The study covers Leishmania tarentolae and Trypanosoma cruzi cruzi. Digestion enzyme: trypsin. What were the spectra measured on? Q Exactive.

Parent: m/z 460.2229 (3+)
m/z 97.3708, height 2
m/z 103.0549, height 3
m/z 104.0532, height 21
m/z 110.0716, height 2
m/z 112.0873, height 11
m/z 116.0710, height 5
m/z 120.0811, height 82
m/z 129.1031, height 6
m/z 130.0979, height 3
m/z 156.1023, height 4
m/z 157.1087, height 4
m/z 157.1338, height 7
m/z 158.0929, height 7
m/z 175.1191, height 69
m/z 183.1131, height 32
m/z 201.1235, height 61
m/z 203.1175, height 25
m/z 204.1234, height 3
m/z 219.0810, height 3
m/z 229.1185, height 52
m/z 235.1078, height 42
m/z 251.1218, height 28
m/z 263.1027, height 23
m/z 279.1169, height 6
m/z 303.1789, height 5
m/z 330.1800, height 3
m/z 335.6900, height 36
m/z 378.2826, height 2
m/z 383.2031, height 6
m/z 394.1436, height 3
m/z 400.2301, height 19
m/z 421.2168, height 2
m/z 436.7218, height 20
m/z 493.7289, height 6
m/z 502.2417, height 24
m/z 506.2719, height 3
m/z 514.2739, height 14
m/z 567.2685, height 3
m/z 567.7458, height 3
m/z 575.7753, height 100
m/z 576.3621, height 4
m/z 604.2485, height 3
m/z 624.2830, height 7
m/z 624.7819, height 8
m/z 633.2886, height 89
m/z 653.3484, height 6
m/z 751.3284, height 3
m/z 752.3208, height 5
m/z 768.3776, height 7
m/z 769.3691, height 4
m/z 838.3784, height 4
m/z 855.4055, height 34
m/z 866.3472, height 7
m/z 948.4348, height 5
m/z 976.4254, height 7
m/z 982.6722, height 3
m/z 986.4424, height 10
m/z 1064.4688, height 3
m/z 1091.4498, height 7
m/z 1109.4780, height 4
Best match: IDFMSDRNPQR, probability 99%
Explained intensity: 83% | Backbone bonds with an ion: 9 of 10 | Organism: Leishmania tarentolae
Fragment ions:
m/z 97.3708, height 2, label ?
m/z 103.0549, height 3, label ?
m/z 104.0532, height 21, label imm(M)
m/z 110.0716, height 2, label ?
m/z 112.0873, height 11, label imm(R-17)
m/z 116.0710, height 5, label ?
m/z 120.0811, height 82, label imm(F)
m/z 129.1031, height 6, label ?
m/z 130.0979, height 3, label ?
m/z 156.1023, height 4, label ?
m/z 157.1087, height 4, label y1-18
m/z 157.1338, height 7, label ?
m/z 158.0929, height 7, label y1-17
m/z 175.1191, height 69, label y1
m/z 183.1131, height 32, label ?
m/z 201.1235, height 61, label a2
m/z 203.1175, height 25, label ?
m/z 204.1234, height 3, label ?
m/z 219.0810, height 3, label int. MS
m/z 229.1185, height 52, label b2
m/z 235.1078, height 42, label int. DF-28
m/z 251.1218, height 28, label int. FM-28
m/z 263.1027, height 23, label int. DF
m/z 279.1169, height 6, label int. FM
m/z 303.1789, height 5, label y2
m/z 330.1800, height 3, label ?
m/z 335.6900, height 36, label y5^2+
m/z 378.2826, height 2, label ?
m/z 383.2031, height 6, label y3-17
m/z 394.1436, height 3, label int. DFM
m/z 400.2301, height 19, label y3
m/z 421.2168, height 2, label ?
m/z 436.7218, height 20, label y7^2+
m/z 493.7289, height 6, label y8-17^2+
m/z 502.2417, height 24, label y8^2+
m/z 506.2719, height 3, label ?
m/z 514.2739, height 14, label y4
m/z 567.2685, height 3, label ?
m/z 567.7458, height 3, label ?
m/z 575.7753, height 100, label y9^2+
m/z 576.3621, height 4, label ?
m/z 604.2485, height 3, label ?
m/z 624.2830, height 7, label y10-18^2+
m/z 624.7819, height 8, label y10-17^2+
m/z 633.2886, height 89, label y10^2+
m/z 653.3484, height 6, label y5-17
m/z 751.3284, height 3, label ?
m/z 752.3208, height 5, label ?
m/z 768.3776, height 7, label y6-17
m/z 769.3691, height 4, label ?
m/z 838.3784, height 4, label ?
m/z 855.4055, height 34, label y7-17
m/z 866.3472, height 7, label ?
m/z 948.4348, height 5, label ?
m/z 976.4254, height 7, label ?
m/z 982.6722, height 3, label ?
m/z 986.4424, height 10, label y8-17
m/z 1064.4688, height 3, label ?
m/z 1091.4498, height 7, label ?
m/z 1109.4780, height 4, label ?